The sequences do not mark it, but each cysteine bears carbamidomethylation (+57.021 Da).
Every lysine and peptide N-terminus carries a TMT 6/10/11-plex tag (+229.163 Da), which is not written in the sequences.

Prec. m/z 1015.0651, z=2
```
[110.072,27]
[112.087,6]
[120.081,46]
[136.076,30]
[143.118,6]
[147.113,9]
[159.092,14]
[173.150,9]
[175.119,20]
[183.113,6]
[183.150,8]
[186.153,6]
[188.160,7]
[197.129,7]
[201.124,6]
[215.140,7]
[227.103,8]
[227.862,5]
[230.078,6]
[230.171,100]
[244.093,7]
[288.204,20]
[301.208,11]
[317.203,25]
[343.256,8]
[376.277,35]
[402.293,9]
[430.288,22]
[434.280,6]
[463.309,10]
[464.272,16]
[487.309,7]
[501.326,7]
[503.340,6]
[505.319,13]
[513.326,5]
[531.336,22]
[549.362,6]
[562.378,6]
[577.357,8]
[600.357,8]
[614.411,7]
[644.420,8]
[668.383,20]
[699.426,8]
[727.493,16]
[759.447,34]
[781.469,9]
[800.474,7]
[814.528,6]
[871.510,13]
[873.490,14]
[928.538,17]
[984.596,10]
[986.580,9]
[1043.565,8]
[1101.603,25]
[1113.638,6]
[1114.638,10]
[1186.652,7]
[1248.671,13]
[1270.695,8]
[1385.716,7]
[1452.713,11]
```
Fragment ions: 376.277 (y1 +K), 505.319 (y2 +E), 668.383 (y3 +Y), 781.469 (y4 +L), 928.538 (y5 +F), 1043.565 (y6 +D), 1270.695 (y8 +NL), 1385.716 (y9 +D), 317.203 (b1 +S), 430.288 (b2 +L), 531.336 (b3 +T), 644.420 (b4 +I), 759.447 (b5 +D), 873.490 (b6 +N), 986.580 (b7 +L), 1101.603 (b8 +D), 1248.671 (b9 +F), 487.309 (y2-H2O), 513.326 (b3-H2O), 402.293 (a2), 503.340 (a3), 197.129 (int LT-H2O), 215.140 (int LT), 230.078 (int DN), 120.081 (imm(F)), 136.076 (imm(Y)), 230.171 (cleaved tag)
ID: SLTIDNLDFLYEK - confident, 99%
Modifications: only the fixed ones
Theoretical neutral mass: 2028.1185 Da
Error: -1.4 ppm
Bond coverage: 12 of 12
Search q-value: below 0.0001
Precursor neutral mass: 2028.116 Da
Stretches of unproven order: none

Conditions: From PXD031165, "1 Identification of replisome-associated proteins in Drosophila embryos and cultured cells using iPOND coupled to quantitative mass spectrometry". Organism: Drosophila melanogaster. Sample details: extract: iPOND streptavidin pull-down of EdU-labelled nascent chromatin; multiplexed conditions: EdU pulse and thymidine chase replicates. Digestion enzyme: trypsin. Tandem mass spectra were obtained by HCD.